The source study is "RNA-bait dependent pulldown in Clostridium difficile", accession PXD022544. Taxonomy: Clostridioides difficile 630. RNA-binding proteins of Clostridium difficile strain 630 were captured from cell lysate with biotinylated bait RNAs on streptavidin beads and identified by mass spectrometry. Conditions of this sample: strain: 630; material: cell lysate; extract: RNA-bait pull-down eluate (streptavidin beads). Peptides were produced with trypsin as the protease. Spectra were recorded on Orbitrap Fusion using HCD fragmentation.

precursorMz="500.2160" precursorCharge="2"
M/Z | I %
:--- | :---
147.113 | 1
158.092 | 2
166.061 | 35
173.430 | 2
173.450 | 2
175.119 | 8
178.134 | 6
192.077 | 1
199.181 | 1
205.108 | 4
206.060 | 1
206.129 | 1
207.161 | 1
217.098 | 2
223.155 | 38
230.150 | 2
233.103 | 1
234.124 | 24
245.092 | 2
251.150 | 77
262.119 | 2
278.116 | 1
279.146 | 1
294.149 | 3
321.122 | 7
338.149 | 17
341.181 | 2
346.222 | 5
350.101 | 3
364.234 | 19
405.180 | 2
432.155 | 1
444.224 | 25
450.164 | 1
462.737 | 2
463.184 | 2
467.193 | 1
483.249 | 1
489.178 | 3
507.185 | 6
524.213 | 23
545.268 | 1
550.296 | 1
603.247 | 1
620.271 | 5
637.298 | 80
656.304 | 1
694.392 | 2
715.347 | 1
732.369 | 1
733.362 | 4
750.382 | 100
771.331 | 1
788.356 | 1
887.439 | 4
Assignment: FNEWEM[+15.9949]K [90%]
Calculated monoisotopic mass: 998.4168 Da
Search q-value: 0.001
Protein match: Proline--tRNA ligase 2 (proS2, Q18CD7)
Residues: 339-345
Residues the ladder does not order: F1-N2, E3-E5
Explained peaks: 147.113 y_1, 230.150 y_2-CH4SO, 234.124 a_2, 245.092 b_2-NH3, 262.119 b_2, 294.149 y_2, 405.180 y_3-H2O, 545.268 y_4-CH4SO, 788.356 y_6-CH4SO